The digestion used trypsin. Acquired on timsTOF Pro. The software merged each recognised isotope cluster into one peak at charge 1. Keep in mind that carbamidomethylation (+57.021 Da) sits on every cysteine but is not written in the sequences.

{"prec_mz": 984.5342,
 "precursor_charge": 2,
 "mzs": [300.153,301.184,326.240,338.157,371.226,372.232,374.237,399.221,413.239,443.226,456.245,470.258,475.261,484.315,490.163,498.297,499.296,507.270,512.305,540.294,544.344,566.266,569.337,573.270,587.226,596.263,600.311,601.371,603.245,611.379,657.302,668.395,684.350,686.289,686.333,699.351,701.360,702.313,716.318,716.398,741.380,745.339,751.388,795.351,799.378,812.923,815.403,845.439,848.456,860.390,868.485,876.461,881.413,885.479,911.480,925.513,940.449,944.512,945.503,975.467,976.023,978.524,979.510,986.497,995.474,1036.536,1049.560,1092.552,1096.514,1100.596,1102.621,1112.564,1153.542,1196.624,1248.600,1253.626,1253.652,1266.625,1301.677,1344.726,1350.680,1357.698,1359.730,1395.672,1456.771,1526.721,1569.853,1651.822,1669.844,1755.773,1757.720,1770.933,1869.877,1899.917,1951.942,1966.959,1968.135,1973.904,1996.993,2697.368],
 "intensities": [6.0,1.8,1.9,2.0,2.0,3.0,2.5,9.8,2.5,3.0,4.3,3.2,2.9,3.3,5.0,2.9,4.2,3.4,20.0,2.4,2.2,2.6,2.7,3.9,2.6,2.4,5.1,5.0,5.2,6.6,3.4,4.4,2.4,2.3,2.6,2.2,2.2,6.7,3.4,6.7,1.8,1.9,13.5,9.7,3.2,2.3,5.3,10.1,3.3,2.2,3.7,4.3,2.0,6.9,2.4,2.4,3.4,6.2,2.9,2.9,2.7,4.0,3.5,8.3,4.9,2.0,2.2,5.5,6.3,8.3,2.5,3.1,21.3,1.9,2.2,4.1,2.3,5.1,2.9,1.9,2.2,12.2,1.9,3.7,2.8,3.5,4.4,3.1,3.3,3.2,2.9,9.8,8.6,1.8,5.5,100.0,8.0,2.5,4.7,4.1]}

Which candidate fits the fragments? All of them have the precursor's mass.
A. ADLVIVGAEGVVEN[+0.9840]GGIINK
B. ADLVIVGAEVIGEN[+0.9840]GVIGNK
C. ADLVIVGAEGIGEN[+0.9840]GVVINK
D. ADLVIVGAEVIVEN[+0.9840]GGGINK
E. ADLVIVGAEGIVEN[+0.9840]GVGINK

Best fit: A
b and y ions that find a matching peak: 17 for A, 10 for B, 12 for C, 11 for D and 12 for E.

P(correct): 99%
Ion assignments: b5 = 512.305 | y14 = 1357.698 | y8 = 845.439 | b4 = 399.221 | y11 = 1100.596 | y7 = 716.398 | b6 = 611.379 | y9 = 944.512 | b3 = 300.153 | y6 = 601.371 | b7 = 668.395 | y16 = 1569.853 | b9 = 868.485 | a5 = 484.315 | y15 = 1456.771 | p-NH3 2+ = 976.023 | y3 = 374.237 | b10 = 925.513 | b14-NH3 = 1350.680 | y5 = 544.344